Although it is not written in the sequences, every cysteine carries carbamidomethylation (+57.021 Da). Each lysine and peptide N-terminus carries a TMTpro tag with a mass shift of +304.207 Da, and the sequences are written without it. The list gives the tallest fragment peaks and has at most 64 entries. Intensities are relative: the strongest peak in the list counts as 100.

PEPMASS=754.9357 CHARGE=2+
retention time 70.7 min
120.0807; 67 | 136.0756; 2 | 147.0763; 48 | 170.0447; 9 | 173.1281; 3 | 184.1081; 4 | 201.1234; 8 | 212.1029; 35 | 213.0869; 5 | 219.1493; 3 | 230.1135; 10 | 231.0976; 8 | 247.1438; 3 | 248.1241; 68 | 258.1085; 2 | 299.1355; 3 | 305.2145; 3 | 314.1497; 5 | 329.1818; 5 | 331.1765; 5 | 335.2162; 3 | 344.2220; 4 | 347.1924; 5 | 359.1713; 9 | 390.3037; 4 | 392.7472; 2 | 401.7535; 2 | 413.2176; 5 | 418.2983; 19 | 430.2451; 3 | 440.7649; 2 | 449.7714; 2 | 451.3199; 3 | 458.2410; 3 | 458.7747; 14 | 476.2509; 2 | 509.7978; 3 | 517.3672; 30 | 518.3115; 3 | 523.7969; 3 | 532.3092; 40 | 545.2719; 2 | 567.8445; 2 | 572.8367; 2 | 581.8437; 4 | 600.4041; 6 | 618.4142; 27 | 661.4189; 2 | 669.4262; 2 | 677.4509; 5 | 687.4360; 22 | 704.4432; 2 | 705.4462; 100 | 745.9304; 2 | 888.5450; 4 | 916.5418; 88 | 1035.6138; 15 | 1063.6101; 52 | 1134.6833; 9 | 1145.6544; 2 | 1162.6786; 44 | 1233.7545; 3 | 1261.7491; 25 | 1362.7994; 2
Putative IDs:
#1 LVTSPNFVVTQ [very strong]
Modifications: only the fixed ones
Elemental formula: C63[13C]7H114N14[15N]2O20
Share of listed intensity explained: 85%
Backbone bonds with an ion: 9 of 10
Taxon: Mus musculus
Cleavage: one end was not made by the enzyme
Order taken from the database: P5-N6
Fragment matches: 120.08: F immonium, 147.08: y1, 173.13: internal VT-CO, 184.11: internal PN-CO, 201.12: internal VT, 212.10: internal PN, 219.15: internal FV-CO, 230.11: y2-H2O, 231.10: y2-NH3, 247.14: internal FV, 248.12: y2, 299.14: internal SPN, 305.21: whole tag, 329.18: y3-H2O, 347.19: y3, 359.17: internal PNF, 390.30: a1, 418.30: b1, 458.24: internal PNFV, 517.37: b2, 600.40: b3-H2O, 618.41: b3, 677.45: a4, 687.44: b4-H2O, 705.45: b4, 745.93: parent-H2O^2, 888.55: a6, 916.54: b6, 1035.61: a7, 1063.61: b7, 1134.68: a8, 1145.65: b8-NH3, 1162.68: b8, 1233.75: a9, 1261.75: b9, 1362.80: b10

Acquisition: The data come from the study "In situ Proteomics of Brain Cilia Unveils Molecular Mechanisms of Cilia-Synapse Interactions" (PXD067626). Sample source (organism): Mus musculus. Conditions of this sample: extract: streptavidin-enriched biotinylated proteins; fraction: fraction 9. Protein digestion was performed with trypsin. For these spectra the fragmentation method was HCD.